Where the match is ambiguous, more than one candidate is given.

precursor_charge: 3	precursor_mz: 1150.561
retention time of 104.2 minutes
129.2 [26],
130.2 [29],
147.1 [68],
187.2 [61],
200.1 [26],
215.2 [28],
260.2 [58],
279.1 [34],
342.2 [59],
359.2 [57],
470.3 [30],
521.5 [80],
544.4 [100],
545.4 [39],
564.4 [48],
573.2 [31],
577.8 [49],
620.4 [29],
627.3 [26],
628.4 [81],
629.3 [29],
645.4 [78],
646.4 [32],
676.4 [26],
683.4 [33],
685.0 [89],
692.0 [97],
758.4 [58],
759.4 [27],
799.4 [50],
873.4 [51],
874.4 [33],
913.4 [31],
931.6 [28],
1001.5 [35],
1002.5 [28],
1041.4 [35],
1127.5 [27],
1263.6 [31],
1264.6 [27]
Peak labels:
y1	147.1
y2	260.2
y3	359.2
y5	544.4
y6	645.4
y7	758.4
y8	873.4
y9	1001.5
y11	1263.6
y18++	1041.4
b2	215.2
b11	1127.5
b11++	564.4
b12++	628.4
b13++	685.0
b15++	799.4
y1-H2O	129.2
y6-H2O	627.3
a2	187.2
y5 M+1	545.4
y6 M+1	646.4
y7 M+1	759.4
y8 M+1	874.4
y9 M+1	1002.5
y11 M+1	1264.6
Candidates, best first: {"DVPGHTSFTNAQLLDIMM[+15.9949]AQDFQDLTGQVIK": "weak", "DVPGHTSFTNAQLLDIM[+15.9949]MAQDFQDLTGQVIK": "weak"}
Too few site-determining ions to place the modification firmly.
Neutral mass: 3448.661 Da

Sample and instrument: Sample organism: Salmonella phage SPN3US. Experimental condition: material: cells; medium: M9CA medium with glucose. Protease for the digest: trypsin. These spectra were measured on Orbitrap Fusion Lumos. Expect fragment mass errors of up to 0.5 m/z.